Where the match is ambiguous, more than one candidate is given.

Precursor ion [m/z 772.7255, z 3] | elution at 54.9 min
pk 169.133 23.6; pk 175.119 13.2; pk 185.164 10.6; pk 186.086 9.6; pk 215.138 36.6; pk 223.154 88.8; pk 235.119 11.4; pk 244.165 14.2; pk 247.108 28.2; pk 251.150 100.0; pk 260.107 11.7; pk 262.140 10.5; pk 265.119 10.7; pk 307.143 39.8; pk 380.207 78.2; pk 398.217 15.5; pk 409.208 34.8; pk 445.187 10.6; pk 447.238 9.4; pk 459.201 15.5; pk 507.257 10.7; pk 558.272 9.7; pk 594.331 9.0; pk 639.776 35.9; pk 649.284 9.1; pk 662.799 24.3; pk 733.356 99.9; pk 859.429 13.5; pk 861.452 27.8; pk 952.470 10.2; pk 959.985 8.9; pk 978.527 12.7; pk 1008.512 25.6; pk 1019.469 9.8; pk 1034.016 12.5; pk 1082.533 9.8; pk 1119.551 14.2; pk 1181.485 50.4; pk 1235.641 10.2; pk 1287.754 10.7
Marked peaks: 223.154 = a2 | 251.150 = b2 | 307.143 = y2 | 380.207 = b3-H2O | 398.217 = b3 | 507.257 = y4 | 594.331 = b5 | 733.356 = y6 | 861.452 = y7 | 952.470 = b8 | 959.985 = y16^2+ | 1008.512 = y8 | 1119.551 = y9-NH3 | 1235.641 = y10
Potential peptides:
* HLFPVTQEEVQFKPESLC[Carbamidomethyl]K, almost certain, 99%
PTMs: carbamidomethylation on C18
Monoisotopic mass: 2315.1620 Da
Precursor mass error: -3.2 ppm
Matched intensity: 55%
Protein match: Protein SLFN14 (SLFN14, P0C7P3)
Precursor neutral mass: 2315.155 Da
Residues whose order the peaks leave open: H1-L2, P4-V5, T6-E8, V10-Q11, P14-E15, S16-L17, C18-K19

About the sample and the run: Taxonomy: Homo sapiens. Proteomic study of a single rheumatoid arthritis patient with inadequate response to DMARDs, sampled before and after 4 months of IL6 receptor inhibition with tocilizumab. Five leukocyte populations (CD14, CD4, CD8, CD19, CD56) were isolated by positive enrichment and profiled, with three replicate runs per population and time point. Conditions of this sample: clinical group: rheumatoid arthritis; material: CD56+ NK cells; method: LC-MS/MS Q Exactive. Digestion: trypsin. Fragmented by HCD.